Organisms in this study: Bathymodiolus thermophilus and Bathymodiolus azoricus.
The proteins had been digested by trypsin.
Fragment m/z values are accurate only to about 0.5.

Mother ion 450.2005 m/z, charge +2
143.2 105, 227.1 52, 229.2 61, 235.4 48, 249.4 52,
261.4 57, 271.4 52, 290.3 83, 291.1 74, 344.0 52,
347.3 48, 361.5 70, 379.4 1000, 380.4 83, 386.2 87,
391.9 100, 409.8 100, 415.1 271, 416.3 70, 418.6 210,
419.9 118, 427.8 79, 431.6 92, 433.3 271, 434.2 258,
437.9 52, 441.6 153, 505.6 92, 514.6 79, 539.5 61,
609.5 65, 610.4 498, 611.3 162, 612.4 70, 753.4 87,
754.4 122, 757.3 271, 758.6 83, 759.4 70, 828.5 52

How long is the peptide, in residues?
It contains 8 residues.

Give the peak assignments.
379.4 is y6^2+ | 610.4 is y5 | 415.1 is y7^2+ | 757.3 is y6 | 611.3 is y5 iso1 | 441.6 is precursor-18^2+ | 143.2 is b2 | 753.4 is b7 | 290.3 is b3 | 539.5 is y4 | 828.5 is y7

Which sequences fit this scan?
AAM(ox)ADYNK, 98%

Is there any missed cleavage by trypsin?
It has none.